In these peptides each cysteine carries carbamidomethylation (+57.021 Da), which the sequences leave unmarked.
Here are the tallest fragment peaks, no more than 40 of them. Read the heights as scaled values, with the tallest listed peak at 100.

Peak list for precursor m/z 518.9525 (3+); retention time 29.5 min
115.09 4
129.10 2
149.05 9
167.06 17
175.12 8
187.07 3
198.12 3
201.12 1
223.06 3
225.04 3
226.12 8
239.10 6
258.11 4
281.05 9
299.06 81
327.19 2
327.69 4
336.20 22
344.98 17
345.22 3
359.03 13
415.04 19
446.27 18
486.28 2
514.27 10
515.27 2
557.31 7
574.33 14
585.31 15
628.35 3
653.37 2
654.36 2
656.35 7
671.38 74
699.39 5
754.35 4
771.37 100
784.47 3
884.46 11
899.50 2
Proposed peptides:
#1 RQTGAAADIPQTAVR | 0.99
Modified residues: none; Formula: C64H111N23O22; From protein: Protein FAM90A1 (FAM90A1, Q86YD7); Measured neutral mass: 1553.836 Da; Order not shown by the fragments: R1-A5, A13-V14
Identified fragments: 175.12 is y1, 187.07 is int AD, 198.12 is int PQ-CO, 226.12 is int PQ, 258.11 is int AAD, 327.19 is y6-H2O(2+), 327.69 is y6-NH3(2+), 336.20 is y6(2+), 345.22 is y3, 446.27 is y4, 486.28 is a5, 514.27 is b5, 557.31 is a6, 574.33 is y5, 585.31 is b6, 628.35 is a7, 653.37 is y6-H2O, 654.36 is y6-NH3, 656.35 is b7, 671.38 is y6, 754.35 is b8-NH3, 771.37 is b8, 784.47 is y7, 884.46 is b9, 899.50 is y8

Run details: organism=Homo sapiens. Fragment ions were generated by HCD.